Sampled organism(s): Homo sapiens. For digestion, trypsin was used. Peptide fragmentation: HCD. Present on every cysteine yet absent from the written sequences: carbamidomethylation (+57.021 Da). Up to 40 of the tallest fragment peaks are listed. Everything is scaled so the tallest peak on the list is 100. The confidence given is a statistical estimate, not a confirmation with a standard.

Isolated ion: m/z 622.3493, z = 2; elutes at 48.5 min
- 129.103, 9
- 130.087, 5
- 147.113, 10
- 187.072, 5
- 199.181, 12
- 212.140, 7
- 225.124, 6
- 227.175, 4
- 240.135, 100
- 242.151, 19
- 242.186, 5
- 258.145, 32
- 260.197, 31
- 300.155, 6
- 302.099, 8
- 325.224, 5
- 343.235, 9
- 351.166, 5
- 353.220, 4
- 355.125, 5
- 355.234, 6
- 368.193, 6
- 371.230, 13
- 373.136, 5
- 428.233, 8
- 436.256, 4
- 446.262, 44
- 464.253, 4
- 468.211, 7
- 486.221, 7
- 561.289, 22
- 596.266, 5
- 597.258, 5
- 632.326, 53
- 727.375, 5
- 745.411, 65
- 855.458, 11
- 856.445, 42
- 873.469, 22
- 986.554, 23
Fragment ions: 147.11 = y1 +K, 260.20 = y2 +L, 446.26 = y4 +GE, 561.29 = y5 +N[Deamidated], 632.33 = y6 +A, 745.41 = y7 +L, 873.47 = y8 +Q, 986.55 = y9 +I, 258.15 = b3 +GSI, 371.23 = b4 +I, 855.46 = b9, 129.10 = y1-H2O, 130.09 = y1-NH3, 242.19 = y2-H2O, 856.45 = y8-NH3, 428.23 = y8-H2O^2, 240.14 = b3-H2O, 353.22 = b4-H2O, 343.24 = a4, 187.07 = internal AN[Deamidated], 199.18 = internal II-CO, 227.18 = internal II, 242.15 = internal IQ, 300.16 = internal LAN[Deamidated], 302.10 = internal N[Deamidated]GE, 355.23 = internal IIQ, 373.14 = internal AN[Deamidated]GE
Matches: {"GSIIQLAN[Deamidated]GELK": "almost certain"}
Calculated monoisotopic mass: 1242.6820 Da | Precursor mass error: +1.7 ppm | Bond coverage: 9 of 11 | Protein: Ataxin-1 (ATXN1, P54253) | Observed mass: 1242.684 Da